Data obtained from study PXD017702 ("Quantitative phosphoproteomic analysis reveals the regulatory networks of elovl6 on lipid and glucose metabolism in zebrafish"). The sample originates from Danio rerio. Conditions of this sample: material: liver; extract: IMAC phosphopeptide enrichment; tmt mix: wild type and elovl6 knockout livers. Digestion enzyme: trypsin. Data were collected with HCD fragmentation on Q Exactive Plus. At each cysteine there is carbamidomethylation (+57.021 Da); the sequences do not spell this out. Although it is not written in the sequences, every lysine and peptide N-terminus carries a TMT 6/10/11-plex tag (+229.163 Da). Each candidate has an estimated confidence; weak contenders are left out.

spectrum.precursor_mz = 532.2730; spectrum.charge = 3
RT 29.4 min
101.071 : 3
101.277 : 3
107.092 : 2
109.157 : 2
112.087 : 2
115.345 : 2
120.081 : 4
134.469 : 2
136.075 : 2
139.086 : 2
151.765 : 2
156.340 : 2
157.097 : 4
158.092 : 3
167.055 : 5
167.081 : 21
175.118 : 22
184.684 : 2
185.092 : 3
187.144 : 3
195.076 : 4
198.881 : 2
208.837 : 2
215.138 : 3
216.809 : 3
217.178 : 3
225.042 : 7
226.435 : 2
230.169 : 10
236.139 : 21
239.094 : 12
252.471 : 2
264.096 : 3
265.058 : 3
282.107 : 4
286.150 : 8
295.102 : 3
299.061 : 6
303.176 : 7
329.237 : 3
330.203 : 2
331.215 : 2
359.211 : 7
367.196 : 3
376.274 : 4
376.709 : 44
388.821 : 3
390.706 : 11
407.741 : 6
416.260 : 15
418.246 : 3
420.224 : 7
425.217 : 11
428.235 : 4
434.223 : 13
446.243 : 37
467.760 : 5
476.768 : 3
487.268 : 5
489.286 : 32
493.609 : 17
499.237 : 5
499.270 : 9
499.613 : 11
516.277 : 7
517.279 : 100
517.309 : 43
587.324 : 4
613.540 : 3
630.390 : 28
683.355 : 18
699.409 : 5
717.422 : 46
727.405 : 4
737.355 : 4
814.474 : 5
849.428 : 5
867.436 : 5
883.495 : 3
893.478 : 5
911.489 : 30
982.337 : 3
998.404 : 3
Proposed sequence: ESAPS(ph)PSITLQR
Estimated probability: 99%
Modified residues: phosphorylation on S5
Molecular formula: C62[13C]4H113N17[15N]O25P
Calculated mass: 1593.7966 Da
Precursor error: +0.3 ppm
Intensity explained: 60%
Backbone bonds with an ion: 10 of 11
Explained peaks: {"immonium Q": 101.071, "immonium R-NH3": 112.087, "int PS-CO": 157.097, "y1-NH3": 158.092, "int PS-H2O": 167.081, "y1": 175.118, "int PS": 185.092, "int IT-CO": 187.144, "int IT": 215.138, "tag ion": 230.169, "int PS(ph)": 265.058, "y2-NH3": 286.150, "y2": 303.176, "a1": 331.215, "b1": 359.211, "y7^2": 407.741, "y3": 416.260, "a2": 418.246, "b2-H2O": 428.235, "b2": 446.243, "a3": 489.286, "b3-H2O": 499.270, "precursor-H3PO4^3": 499.613, "b3": 517.279, "y4": 517.309, "y5": 630.390, "b5-H3PO4": 683.355, "y6-H2O": 699.409, "y6": 717.422, "y7": 814.474, "b7-H3PO4": 867.436, "y8-H3PO4": 883.495}